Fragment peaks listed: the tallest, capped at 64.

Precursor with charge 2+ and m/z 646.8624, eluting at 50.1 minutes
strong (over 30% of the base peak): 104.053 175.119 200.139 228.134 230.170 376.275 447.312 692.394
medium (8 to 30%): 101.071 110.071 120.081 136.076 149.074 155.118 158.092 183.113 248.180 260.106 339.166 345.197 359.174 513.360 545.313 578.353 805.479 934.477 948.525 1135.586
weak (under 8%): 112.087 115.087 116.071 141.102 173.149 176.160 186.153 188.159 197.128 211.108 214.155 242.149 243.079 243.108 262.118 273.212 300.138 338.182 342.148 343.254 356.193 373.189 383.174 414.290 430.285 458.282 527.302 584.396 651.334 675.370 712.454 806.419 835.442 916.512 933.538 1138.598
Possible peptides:
* (tmt)-DLSFNQIAR	99%
Modified residues: a TMT 6/10/11-plex tag on the N-terminus
Mass error: +1.2 ppm
Explained intensity: 26%
Backbone bonds with an ion: 6 of 8
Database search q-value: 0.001
Source protein: Lumican (LUM, P51884)
Organism: Homo sapiens
Precursor neutral mass: 1291.710 Da
Cleavage: one end was not made by the enzyme
Residues the ladder does not order: F4-N5, I7-A8
Peak labels: Imm-Q = 101.071 | Imm-R-17 = 112.087 | Imm-F = 120.081 | y1-17 = 158.092 | y1 = 175.119 | cleaved tag = 230.170 | b1 = 345.197 | a2 = 430.285 | b2 = 458.282 | b3-18 = 527.302 | b3 = 545.313 | b5 = 806.419 | y7 = 835.442 | b6 = 934.477 | y8 = 948.525

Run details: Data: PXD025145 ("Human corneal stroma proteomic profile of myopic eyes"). This sample is of Homo sapiens origin. Enzyme used for proteolysis: trypsin. MS/MS on Q Exactive, fragmentation by HCD.